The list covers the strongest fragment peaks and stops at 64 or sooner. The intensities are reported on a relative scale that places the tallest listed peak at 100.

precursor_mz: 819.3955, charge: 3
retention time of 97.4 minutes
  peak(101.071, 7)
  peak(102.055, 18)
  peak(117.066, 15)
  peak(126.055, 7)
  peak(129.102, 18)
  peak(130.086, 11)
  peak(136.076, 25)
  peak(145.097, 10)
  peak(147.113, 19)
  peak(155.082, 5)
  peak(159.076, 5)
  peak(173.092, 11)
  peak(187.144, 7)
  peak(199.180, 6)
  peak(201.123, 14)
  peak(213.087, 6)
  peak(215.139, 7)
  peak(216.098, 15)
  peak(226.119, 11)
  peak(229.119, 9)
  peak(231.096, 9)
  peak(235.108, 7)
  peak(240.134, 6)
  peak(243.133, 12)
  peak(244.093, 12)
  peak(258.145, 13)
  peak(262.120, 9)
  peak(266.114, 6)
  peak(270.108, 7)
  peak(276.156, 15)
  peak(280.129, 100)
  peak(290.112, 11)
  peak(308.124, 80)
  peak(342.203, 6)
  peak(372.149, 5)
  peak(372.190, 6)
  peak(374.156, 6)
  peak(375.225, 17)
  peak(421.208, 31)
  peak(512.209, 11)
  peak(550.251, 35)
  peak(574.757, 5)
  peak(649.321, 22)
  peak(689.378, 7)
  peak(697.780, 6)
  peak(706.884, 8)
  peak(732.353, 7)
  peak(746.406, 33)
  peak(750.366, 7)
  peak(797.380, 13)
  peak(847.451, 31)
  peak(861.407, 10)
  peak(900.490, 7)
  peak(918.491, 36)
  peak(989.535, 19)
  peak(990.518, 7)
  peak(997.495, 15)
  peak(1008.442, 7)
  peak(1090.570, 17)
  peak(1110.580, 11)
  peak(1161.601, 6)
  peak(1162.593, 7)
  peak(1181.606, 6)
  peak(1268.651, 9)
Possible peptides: {"[Carbamidomethyl]-SYIEVTEEGTEATAATGSNIVEK": "moderate, 70%", "something unlisted": "very weak, 30%"}
Ion assignments:
  peak(101.071, 7) (none)
  peak(102.055, 18) (immonium E)
  peak(117.066, 15) (a_1)
  peak(126.055, 7) (none)
  peak(129.102, 18) (y_1-H2O)
  peak(130.086, 11) (y_1-NH3)
  peak(136.076, 25) (immonium Y)
  peak(145.097, 10) (internal AT-CO)
  peak(147.113, 19) (y_1)
  peak(155.082, 5) (internal AT-H2O)
  peak(159.076, 5) (internal GT)
  peak(173.092, 11) (internal AT)
  peak(187.144, 7) (none)
  peak(199.180, 6) (none)
  peak(201.123, 14) (internal VT)
  peak(213.087, 6) (internal TE-H2O)
  peak(215.139, 7) (internal IE-CO)
  peak(216.098, 15) (none)
  peak(226.119, 11) (none)
  peak(229.119, 9) (internal EV)
  peak(231.096, 9) (internal TE)
  peak(235.108, 7) (none)
  peak(240.134, 6) (none)
  peak(243.133, 12) (internal IE)
  peak(244.093, 12) (none)
  peak(258.145, 13) (y_2-H2O)
  peak(262.120, 9) (none)
  peak(266.114, 6) (none)
  peak(270.108, 7) (none)
  peak(276.156, 15) (y_2)
  peak(280.129, 100) (a_2)
  peak(290.112, 11) (b_2-H2O)
  peak(308.124, 80) (b_2)
  peak(342.203, 6) (internal IEV)
  peak(372.149, 5) (none)
  peak(372.190, 6) (internal GSNI)
  peak(374.156, 6) (none)
  peak(375.225, 17) (y_3)
  peak(421.208, 31) (b_3)
  peak(512.209, 11) (none)
  peak(550.251, 35) (b_4)
  peak(574.757, 5) (none)
  peak(649.321, 22) (b_5)
  peak(689.378, 7) (y_6)
  peak(697.780, 6) (none)
  peak(706.884, 8) (none)
  peak(732.353, 7) (b_6-H2O)
  peak(746.406, 33) (y_7)
  peak(750.366, 7) (b_6)
  peak(797.380, 13) (none)
  peak(847.451, 31) (y_8)
  peak(861.407, 10) (b_7-H2O)
  peak(900.490, 7) (none)
  peak(918.491, 36) (y_9)
  peak(989.535, 19) (y_10)
  peak(990.518, 7) (none)
  peak(997.495, 15) (none)
  peak(1008.442, 7) (b_8)
  peak(1090.570, 17) (y_11)
  peak(1110.580, 11) (none)
  peak(1161.601, 6) (y_12)
  peak(1162.593, 7) (none)
  peak(1181.606, 6) (none)
  peak(1268.651, 9) (none)

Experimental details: Biological source: Homo sapiens. The proteins underwent trypsin digestion. Instrument = Q Exactive; fragmentation = HCD.